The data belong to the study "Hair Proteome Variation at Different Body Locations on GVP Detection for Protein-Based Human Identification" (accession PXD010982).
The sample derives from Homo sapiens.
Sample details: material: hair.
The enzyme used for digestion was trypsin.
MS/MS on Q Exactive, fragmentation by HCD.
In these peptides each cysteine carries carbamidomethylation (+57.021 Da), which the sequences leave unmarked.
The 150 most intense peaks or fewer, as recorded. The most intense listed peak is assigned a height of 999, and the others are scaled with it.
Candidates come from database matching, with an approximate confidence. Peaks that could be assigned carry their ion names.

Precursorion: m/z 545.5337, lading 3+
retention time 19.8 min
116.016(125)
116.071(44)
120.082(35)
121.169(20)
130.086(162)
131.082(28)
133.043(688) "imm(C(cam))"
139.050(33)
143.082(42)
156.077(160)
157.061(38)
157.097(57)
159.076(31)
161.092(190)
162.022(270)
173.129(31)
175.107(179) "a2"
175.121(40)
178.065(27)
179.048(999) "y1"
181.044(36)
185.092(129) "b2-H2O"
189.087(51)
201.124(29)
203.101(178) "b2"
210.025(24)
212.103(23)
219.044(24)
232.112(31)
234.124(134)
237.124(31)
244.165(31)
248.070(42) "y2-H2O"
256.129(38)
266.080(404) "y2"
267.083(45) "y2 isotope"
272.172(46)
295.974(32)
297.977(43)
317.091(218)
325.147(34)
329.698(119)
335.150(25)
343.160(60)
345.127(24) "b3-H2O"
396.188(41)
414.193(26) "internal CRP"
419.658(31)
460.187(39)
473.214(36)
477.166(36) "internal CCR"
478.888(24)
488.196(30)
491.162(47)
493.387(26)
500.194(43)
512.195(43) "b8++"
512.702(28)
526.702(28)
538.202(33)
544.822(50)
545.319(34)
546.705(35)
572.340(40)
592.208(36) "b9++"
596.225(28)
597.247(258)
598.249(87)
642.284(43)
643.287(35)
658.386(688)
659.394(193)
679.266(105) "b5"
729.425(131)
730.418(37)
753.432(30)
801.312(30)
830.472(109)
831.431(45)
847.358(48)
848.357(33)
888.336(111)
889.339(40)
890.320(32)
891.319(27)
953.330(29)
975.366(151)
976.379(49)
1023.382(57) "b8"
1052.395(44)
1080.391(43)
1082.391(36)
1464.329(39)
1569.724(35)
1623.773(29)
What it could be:
1. TTCCRPSCCVSSC, 99%
PTMs: only the fixed ones
Molecular formula: C58H99N21O24S5
Calculated monoisotopic mass: 1633.5775 Da
Precursor mass error: +1.1 ppm
Backbone bonds with an ion: 6 of 12
Measured neutral mass: 1633.579 Da